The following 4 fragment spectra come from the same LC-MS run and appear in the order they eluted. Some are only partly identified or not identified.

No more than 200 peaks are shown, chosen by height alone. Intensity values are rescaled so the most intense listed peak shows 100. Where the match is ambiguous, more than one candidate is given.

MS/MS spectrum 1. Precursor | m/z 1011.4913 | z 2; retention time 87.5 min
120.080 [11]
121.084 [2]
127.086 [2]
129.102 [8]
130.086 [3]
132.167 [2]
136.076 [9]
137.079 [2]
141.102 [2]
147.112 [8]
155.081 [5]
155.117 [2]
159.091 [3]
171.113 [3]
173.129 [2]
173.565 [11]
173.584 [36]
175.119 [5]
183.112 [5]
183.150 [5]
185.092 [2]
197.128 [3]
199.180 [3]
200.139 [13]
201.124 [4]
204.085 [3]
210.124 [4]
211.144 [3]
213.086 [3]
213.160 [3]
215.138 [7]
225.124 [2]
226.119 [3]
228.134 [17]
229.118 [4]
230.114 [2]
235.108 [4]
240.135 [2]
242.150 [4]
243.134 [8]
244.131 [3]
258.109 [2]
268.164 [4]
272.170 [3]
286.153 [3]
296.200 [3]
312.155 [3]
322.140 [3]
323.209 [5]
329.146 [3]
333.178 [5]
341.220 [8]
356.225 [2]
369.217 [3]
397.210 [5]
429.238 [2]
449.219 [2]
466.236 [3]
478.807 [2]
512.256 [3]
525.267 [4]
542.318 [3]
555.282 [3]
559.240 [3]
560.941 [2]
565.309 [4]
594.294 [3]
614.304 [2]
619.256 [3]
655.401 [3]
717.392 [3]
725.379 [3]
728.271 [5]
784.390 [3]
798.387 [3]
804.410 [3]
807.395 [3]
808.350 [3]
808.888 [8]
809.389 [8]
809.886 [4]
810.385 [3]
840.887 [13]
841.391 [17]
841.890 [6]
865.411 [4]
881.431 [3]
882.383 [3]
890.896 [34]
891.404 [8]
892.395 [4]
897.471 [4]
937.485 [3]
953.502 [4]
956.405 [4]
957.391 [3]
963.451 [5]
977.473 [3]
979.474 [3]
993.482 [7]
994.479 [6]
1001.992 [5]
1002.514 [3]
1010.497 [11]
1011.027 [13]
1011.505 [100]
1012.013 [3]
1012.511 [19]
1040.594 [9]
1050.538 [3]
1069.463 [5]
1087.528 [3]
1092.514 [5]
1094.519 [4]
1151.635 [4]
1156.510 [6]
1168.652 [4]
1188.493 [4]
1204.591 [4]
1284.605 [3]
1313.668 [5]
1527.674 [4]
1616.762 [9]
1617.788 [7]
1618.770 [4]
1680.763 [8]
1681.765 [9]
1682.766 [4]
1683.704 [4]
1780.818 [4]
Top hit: QVIPGLEQSLLDM[Oxidation]C[Methylthio]VGEK with an M+1 precursor (confidence 90%)
Fragment ions: {"228.134": "b2", "841.391": "y15(2+) M+1", "200.139": "a2", "840.887": "y15(2+)", "1616.762": "y15-CH4SO", "1681.765": "y15 M+1", "341.220": "b3", "1680.763": "y15", "808.888": "y15-CH4SO(2+)", "809.389": "y15-CH4SO(2+) M+1", "129.102": "y1-H2O", "147.112": "y1", "1156.510": "y10", "841.890": "y15(2+) M+2", "1069.463": "y9", "1001.992": "prec-H2O(2+)", "397.210": "int PGLE", "333.178": "y3", "323.209": "b3-H2O", "728.271": "y6", "1092.514": "y10-CH4SO", "892.395": "y8-CH4SO", "268.164": "int IPG", "956.405": "y8", "210.124": "b2-H2O", "525.267": "int PGLEQ", "809.886": "y15-CH4SO(2+) M+2", "1682.766": "y15 M+2", "130.086": "y1-NH3", "810.385": "y15-CH4SO(2+) M+3"}

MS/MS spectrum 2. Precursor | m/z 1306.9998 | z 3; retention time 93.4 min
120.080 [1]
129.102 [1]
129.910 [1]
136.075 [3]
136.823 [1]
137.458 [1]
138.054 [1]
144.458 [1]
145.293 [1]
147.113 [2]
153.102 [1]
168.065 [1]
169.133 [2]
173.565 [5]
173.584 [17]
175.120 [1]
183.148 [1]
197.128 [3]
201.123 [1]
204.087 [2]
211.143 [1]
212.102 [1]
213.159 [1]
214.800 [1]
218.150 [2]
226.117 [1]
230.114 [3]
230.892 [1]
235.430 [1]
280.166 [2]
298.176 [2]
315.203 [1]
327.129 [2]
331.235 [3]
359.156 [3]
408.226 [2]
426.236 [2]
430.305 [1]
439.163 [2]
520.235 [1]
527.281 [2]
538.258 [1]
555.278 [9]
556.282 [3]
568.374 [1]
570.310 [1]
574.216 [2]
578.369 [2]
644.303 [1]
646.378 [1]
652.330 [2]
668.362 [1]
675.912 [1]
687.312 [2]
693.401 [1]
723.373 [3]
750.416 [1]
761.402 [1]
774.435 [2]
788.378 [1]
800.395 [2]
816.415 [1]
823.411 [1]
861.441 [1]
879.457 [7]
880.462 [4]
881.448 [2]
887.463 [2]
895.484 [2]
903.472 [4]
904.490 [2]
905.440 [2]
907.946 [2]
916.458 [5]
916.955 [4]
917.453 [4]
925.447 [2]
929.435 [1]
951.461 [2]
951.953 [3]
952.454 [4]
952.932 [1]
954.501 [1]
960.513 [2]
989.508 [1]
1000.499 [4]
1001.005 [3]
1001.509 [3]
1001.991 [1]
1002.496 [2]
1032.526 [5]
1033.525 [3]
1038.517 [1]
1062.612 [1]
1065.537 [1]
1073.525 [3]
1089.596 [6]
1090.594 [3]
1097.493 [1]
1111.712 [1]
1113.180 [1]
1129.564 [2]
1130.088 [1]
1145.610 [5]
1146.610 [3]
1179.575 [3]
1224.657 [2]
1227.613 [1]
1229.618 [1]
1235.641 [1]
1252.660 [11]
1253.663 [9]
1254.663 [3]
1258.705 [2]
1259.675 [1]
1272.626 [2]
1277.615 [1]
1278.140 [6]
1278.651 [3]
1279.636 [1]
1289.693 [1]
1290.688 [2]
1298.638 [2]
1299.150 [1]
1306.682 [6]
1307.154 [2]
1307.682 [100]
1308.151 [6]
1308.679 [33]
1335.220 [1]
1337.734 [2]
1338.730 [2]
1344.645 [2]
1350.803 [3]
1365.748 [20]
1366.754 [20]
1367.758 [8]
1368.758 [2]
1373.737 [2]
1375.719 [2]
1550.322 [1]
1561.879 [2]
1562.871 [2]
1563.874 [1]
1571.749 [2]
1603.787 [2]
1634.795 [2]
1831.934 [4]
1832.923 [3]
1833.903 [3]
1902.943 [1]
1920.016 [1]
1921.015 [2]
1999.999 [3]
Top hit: LTLLHN[Deamidated]GEPLYIPVTQEPAPMTEDLLEEQSEVLAK (confidence 98%)
Fragment ions: {"1365.748": "b12", "1366.754": "b12 M+1", "1252.660": "b11", "555.278": "int PVTQE", "1253.663": "b11 M+1", "1367.758": "b12 M+2", "879.457": "b8", "1089.596": "b10", "1032.526": "y9", "916.458": "y16(2+)", "1145.610": "y10", "916.955": "y16(2+) M+1", "917.453": "y16(2+) M+2", "880.462": "b8 M+1", "1000.499": "y18(2+)", "903.472": "y8", "1254.663": "b11 M+2", "1001.005": "y18(2+) M+1", "556.282": "int PVTQE M+1", "1033.525": "y9 M+1", "1999.999": "y18", "359.156": "int TQE", "1090.594": "b10 M+1", "1146.610": "y10 M+1", "197.128": "b2-H2O", "136.075": "imm. Y", "1001.509": "y18(2+) M+2", "230.114": "int TQ", "331.235": "y3", "1179.575": "y21(2+)", "574.216": "int PMTED", "578.369": "b5", "1921.015": "b17 M+1", "1373.737": "y12", "1368.758": "b12 M+3", "298.176": "int PVT", "280.166": "int PVT-H2O", "147.113": "y1", "907.946": "y16-NH3(2+)", "1561.879": "b14", "1258.705": "y11", "1562.871": "b14 M+1", "218.150": "y2", "652.330": "int PVTQEP", "426.236": "int PVTQ", "960.513": "b17(2+)", "774.435": "y7", "1920.016": "b17", "1563.874": "b14 M+2", "430.305": "y4", "1235.641": "b11-NH3", "750.416": "b7", "693.401": "b6", "861.441": "b8-H2O", "1902.943": "y17", "201.123": "y2-NH3", "646.378": "y6", "211.143": "int PL", "212.102": "int TQ-H2O", "129.102": "y1-H2O", "183.148": "int PL-CO", "213.159": "int VL"}

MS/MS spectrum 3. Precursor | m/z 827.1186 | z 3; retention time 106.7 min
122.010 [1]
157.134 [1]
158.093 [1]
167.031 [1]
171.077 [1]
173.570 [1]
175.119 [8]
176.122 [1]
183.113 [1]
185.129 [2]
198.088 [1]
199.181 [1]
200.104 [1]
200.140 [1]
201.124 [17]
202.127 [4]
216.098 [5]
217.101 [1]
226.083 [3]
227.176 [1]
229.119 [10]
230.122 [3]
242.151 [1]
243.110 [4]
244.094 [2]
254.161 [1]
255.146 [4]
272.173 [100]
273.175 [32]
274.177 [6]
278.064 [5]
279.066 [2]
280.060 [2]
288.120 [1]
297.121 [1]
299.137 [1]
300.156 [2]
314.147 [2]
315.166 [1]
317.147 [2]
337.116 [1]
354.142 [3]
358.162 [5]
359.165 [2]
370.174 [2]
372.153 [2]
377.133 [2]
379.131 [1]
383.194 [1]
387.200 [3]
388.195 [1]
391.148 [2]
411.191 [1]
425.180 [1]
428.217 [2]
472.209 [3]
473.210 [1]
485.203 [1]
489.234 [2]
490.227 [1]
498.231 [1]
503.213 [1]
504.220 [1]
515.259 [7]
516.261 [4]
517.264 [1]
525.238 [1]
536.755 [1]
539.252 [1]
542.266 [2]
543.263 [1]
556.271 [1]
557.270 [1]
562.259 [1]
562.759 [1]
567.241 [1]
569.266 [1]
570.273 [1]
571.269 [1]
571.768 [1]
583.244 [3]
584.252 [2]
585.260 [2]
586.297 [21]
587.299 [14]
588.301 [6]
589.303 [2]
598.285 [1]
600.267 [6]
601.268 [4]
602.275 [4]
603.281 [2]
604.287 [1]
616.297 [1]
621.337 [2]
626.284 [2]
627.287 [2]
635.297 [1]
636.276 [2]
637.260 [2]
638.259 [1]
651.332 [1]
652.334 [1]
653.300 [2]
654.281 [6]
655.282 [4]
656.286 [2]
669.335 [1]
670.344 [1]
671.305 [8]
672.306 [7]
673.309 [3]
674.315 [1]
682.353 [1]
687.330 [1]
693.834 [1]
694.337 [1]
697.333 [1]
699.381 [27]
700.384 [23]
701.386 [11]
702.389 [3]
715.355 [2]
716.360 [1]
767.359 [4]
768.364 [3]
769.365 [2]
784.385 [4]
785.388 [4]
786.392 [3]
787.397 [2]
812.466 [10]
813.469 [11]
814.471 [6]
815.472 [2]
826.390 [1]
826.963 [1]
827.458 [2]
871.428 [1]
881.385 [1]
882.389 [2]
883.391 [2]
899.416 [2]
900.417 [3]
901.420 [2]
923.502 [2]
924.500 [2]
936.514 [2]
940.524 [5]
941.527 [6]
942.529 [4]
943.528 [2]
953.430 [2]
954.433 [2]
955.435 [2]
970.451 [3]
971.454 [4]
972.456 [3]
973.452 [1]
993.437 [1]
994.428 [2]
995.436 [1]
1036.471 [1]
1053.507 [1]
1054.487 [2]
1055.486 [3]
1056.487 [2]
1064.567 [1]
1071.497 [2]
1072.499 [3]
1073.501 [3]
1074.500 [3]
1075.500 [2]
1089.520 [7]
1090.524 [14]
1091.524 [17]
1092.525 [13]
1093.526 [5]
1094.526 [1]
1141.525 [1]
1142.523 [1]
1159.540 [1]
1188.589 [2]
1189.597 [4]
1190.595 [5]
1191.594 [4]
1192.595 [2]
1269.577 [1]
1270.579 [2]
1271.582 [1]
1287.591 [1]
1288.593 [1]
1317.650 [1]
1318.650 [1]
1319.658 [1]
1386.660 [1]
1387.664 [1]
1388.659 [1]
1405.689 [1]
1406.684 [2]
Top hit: ETRQALIDMNTLFTLLKVDTR with an M+1 precursor (confidence 45%); another sequence or form (confidence 55%)
Fragment ions: {"699.381": "b6", "700.384": "b6 M+1", "586.297": "b5", "587.299": "b5 M+1", "701.386": "b6 M+2", "813.469": "b7 M+1", "812.466": "b7", "175.119": "y1", "515.259": "b4", "814.471": "b7 M+2", "588.301": "b5 M+2", "516.261": "b4 M+1", "702.389": "b6 M+3", "387.200": "b3", "589.303": "b5 M+3", "815.472": "b7 M+3", "370.174": "b3-NH3", "682.353": "b6-NH3", "517.264": "b4 M+2", "176.122": "y1 M+1", "498.231": "b4-NH3", "569.266": "b5-NH3", "158.093": "y1-NH3", "570.273": "b5-NH3 M+1"}

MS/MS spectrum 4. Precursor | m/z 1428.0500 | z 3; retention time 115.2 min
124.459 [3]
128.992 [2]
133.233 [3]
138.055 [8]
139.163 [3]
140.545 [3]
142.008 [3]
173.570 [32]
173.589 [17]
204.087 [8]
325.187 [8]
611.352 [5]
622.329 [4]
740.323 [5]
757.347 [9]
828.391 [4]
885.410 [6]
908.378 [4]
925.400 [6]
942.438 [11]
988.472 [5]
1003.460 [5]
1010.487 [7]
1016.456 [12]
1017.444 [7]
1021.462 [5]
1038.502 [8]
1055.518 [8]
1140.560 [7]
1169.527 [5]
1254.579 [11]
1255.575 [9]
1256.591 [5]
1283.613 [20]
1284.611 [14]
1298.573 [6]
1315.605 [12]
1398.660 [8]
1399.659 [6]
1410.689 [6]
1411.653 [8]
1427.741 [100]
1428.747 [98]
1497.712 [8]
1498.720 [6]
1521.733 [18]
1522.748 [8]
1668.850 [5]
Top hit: ISSMVQQHLDDPGLPINPLSMLLNGIVDPAVMGGFANYEK with an M+1 precursor (confidence 50%); ISSMVQQHLDDPGLPINPLSMLLN[Deamidated]GIVDPAVMGGFANYEK (confidence 5%); another sequence or form (confidence 45%)
A deamidated peptide is hard to tell from a heavier isotope of the unmodified one.
Fragment ions under the best match: {"1283.613": "y12", "1521.733": "b14", "1284.611": "y12 M+1", "1016.456": "y9", "1254.579": "b11", "1255.575": "b11 M+1", "757.347": "b7-NH3", "1398.660": "y13", "325.187": "int PIN", "1497.712": "y14", "1522.748": "b14 M+1", "1399.659": "y13 M+1", "1498.720": "y14 M+1", "885.410": "y8", "1169.527": "y11-NH3", "828.391": "y7"}

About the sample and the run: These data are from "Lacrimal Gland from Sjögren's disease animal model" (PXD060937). The sample was taken from Mus musculus. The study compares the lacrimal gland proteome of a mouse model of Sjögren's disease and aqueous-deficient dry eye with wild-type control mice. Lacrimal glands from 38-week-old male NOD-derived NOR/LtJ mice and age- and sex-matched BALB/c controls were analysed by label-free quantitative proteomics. Sample details: material: lacrimal gland; strain: BALB/c; health: healthy control; time: 38 weeks of age; extract: urea lysate, S-Trap tryptic digest. The protein sample was treated with trypsin for digestion. Fragmentation: HCD; instrument: Orbitrap Fusion ETD.